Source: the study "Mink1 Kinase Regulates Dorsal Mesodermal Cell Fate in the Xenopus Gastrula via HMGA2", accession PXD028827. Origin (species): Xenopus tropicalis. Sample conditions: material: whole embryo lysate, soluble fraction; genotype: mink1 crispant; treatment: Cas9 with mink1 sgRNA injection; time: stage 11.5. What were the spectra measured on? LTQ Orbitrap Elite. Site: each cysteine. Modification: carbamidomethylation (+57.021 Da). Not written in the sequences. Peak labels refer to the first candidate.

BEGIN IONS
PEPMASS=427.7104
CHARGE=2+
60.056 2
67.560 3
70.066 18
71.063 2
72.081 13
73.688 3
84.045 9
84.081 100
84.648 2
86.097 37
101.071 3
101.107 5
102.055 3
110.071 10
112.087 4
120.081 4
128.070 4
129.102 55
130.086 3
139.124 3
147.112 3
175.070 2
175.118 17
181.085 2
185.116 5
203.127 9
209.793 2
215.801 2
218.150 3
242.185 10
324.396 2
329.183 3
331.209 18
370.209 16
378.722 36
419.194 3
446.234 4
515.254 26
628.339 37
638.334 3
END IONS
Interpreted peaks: y(1) +R = 175.118 | y(3) +GV = 331.209 | y(4) +D = 446.234 | b(2) +KL = 242.185 | y(5)-H3PO4 = 515.254 | y(6)-H3PO4 = 628.339 | a(1) = 101.107 | p-H3PO4++ = 378.722 | p-NH3++ = 419.194 | immonium V = 72.081 | immonium K-NH3 = 84.081 | immonium L/I = 86.097 | immonium R-NH3 = 112.087
Leading candidate: KLS(ph)DGVR - 0.98
Elemental formula: C32H60N11O14P
Monoisotopic mass: 853.4059 Da
Precursor error: +0.4 ppm
Intensity explained: 63%
From protein: UPF0688 protein C1orf174 homolog (A0JM83)
Residues: 5-11
Residues the ladder does not order: K1-L2, G5-V6